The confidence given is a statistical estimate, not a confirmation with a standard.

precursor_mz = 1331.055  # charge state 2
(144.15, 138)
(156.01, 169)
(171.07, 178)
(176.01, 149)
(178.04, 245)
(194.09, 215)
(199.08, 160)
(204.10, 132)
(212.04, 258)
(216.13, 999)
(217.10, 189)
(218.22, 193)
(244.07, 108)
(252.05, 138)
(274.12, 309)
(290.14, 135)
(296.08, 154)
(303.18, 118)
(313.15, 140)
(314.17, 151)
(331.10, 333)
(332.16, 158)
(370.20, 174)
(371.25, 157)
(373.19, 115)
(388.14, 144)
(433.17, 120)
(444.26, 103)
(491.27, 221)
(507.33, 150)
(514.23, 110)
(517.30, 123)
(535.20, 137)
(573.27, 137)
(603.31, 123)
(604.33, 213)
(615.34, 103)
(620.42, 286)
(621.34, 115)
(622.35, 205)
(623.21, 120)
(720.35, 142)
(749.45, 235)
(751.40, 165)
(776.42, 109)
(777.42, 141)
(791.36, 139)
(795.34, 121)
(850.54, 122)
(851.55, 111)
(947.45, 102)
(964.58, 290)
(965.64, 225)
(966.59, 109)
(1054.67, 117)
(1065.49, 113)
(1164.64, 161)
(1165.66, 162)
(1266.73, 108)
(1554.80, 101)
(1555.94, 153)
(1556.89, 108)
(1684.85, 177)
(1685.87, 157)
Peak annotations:
  216.13 a1
  218.22 y2
  244.07 b1
  303.18 a2
  313.15 b2-H2O
  331.10 b2
  370.20 b3-H2O
  388.14 b3
  491.27 y4
  507.33 a4
  517.30 b4-H2O
  535.20 b4
  603.31 y5-NH3
  604.33 b5-H2O
  620.42 y5
  621.34 y5 13C
  622.35 b5
  749.45 y6
  776.42 b7-H2O
  850.54 y7
  947.45 y8-NH3
  964.58 y8
  965.64 y8 13C
  1164.64 y10
  1554.80 y13
Best match: (cam)-WSGFSDGAIEC(cam)ETAENTEEC(cam)IAK, 90%
Formula: C110H165N29O44S2
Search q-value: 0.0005
Neutral mass: 2660.095 Da

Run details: The digesting enzyme was trypsin. Note that fragmentation was by HCD. Fragment m/z values are accurate only to about 0.5.